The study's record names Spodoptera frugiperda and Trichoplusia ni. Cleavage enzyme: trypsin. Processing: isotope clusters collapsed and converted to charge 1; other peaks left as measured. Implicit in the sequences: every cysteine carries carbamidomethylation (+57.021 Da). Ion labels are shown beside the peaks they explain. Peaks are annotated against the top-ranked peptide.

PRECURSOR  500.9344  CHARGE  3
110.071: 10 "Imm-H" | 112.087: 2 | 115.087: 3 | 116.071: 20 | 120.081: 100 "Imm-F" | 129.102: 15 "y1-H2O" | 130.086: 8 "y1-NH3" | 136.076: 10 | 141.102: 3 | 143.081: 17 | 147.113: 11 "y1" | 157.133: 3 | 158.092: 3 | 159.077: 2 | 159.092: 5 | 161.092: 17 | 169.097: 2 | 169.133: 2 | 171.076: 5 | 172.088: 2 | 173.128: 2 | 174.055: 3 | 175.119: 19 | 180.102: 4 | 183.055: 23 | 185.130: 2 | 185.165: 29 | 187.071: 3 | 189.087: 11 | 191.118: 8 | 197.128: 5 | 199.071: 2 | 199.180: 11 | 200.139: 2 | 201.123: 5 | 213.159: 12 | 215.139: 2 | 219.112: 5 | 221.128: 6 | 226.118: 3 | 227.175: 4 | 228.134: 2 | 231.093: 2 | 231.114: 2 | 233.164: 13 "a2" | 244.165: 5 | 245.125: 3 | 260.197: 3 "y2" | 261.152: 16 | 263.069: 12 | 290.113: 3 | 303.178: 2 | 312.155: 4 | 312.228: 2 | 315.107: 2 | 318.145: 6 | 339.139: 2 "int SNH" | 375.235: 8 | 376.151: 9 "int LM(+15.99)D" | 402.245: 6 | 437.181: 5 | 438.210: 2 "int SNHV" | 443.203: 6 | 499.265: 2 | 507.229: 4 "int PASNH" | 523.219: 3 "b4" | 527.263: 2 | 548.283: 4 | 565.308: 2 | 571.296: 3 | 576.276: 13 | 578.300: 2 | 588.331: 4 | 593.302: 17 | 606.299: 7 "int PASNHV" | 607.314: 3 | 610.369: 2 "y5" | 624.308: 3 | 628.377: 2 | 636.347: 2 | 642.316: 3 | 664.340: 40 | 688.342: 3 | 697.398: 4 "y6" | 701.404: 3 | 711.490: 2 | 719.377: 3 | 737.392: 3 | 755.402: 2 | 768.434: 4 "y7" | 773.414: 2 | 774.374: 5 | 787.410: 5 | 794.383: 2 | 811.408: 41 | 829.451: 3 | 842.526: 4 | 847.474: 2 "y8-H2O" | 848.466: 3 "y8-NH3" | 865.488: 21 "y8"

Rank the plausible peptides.
FLM(+15.99)DLPASNHVLK, probability 99%

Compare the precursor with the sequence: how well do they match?
The m/z should be 500.9342 in theory, so the error is +0.5 ppm.

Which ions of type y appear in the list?
y1, y2, y5, y6, y7 and y8.